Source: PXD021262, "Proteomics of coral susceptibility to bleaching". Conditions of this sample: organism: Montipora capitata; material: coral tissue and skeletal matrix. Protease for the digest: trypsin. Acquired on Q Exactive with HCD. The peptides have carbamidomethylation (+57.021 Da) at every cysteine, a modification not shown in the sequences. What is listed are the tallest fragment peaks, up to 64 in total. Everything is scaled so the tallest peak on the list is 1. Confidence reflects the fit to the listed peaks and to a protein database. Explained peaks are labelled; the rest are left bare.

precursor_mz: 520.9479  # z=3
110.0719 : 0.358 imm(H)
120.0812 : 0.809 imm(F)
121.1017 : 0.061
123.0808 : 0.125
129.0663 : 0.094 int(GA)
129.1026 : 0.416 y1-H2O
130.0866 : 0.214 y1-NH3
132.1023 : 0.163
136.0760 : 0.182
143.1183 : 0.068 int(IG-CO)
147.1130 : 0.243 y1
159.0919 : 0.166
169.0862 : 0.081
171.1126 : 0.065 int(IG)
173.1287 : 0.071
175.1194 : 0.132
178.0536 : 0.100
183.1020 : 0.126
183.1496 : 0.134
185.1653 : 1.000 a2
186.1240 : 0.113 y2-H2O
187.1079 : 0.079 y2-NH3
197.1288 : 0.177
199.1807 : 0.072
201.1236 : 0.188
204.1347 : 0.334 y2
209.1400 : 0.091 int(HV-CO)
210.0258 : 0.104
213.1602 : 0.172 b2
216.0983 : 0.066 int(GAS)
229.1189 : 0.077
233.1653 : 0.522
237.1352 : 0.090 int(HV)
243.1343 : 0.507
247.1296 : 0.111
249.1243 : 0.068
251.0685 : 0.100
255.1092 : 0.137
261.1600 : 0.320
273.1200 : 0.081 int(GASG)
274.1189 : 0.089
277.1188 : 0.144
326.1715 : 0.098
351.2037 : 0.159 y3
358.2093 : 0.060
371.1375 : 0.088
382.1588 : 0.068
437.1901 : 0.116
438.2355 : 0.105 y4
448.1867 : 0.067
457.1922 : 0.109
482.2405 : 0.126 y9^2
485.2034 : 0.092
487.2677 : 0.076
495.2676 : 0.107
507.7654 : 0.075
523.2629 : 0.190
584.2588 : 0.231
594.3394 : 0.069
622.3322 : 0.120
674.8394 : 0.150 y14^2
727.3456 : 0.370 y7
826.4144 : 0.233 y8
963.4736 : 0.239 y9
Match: VIGASGIHVGTMSFGK
Posterior probability: 99%
Mods: none | Formula: C69H113N19O20S | Monoisotopic mass: 1559.8130 Da | Cleavages seen: 8 of 15